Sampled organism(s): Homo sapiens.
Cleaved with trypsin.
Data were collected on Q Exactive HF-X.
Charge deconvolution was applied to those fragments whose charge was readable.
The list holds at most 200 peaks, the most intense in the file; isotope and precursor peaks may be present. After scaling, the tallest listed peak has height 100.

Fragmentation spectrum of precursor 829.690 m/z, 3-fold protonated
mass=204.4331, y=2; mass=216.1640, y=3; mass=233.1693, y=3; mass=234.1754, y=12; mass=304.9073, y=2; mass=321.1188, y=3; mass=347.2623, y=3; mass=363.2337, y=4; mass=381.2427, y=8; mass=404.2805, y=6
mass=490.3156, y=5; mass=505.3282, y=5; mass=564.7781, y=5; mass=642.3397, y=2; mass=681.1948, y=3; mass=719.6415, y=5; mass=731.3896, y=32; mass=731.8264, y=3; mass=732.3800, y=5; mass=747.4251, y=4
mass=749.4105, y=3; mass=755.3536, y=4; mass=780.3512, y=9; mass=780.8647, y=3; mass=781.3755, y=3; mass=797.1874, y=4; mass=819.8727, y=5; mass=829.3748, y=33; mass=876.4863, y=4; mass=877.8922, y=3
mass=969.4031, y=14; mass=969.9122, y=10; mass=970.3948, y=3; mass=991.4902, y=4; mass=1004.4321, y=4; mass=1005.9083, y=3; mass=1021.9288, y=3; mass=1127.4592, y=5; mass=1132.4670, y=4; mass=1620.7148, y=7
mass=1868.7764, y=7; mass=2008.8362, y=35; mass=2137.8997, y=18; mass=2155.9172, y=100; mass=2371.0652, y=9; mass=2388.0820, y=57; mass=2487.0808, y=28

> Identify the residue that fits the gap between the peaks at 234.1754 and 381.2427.
Between the peaks lies a gap of 147.0673, matching phenylalanine (F), for which the residue mass is 147.0684.

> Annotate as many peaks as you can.
216.1640 b2-H2O; 234.1754 b2; 347.2623 y3; 363.2337 b3-H2O; 381.2427 b3; 404.2805 y4; 505.3282 y5; 564.7781 y11²⁺; 747.4251 y8; 755.3536 y14²⁺; 819.8727 y15²⁺; 876.4863 y9; 969.4031 y18-H3PO4²⁺; 969.9122 y18-H3PO4²⁺+i; 991.4902 y10; 1021.9288 b19-H3PO4²⁺; 1127.4592 y20²⁺; 1132.4670 b10-H3PO4; 1620.7148 y15-H2O; 1868.7764 y17; 2008.8362 y19-H3PO4; 2155.9172 y20-H3PO4

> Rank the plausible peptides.
1) TK[Label:2H(4)]FAS[Phospho]DDEHDEHDENGATGPVK[Label:2H(4)] - almost certain, 99%

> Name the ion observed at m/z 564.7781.
m/z 564.7781 is y11²⁺: the last 11 residues (HDENGATGPVK), charge 2+.